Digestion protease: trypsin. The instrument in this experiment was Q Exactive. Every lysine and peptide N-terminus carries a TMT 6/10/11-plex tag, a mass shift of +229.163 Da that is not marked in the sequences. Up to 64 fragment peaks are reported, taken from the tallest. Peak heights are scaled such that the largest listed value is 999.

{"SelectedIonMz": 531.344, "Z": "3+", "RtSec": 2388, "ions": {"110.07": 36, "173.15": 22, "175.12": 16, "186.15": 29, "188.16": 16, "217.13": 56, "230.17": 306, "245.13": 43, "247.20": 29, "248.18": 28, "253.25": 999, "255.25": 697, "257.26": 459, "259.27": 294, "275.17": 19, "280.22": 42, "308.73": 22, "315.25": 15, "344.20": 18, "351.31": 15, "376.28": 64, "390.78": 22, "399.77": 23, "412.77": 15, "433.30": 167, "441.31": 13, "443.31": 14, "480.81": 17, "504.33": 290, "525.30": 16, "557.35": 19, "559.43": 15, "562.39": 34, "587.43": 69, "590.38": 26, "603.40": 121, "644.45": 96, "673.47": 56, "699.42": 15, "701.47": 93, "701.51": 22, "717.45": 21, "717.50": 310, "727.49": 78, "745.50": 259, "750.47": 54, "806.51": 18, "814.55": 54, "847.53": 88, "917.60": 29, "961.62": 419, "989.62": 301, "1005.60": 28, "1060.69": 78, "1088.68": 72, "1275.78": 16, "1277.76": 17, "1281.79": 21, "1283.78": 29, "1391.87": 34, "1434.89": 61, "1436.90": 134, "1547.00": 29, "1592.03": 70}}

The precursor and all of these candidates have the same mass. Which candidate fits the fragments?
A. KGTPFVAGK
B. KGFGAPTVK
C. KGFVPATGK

A, KGTPFVAGK.

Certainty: 99%
Peak labels: 230.17 (tag ion), 344.20 (int PFV), 376.28 (y1), 412.77 (b4-H2O(2+)), 433.30 (y2), 504.33 (y3), 559.43 (a1), 587.43 (b1), 603.40 (y4), 644.45 (b2), 717.50 (a3), 727.49 (b3-H2O), 745.50 (b3), 750.47 (y5), 847.53 (y6), 961.62 (a5), 989.62 (b5), 1005.60 (y8), 1060.69 (a6), 1088.68 (b6)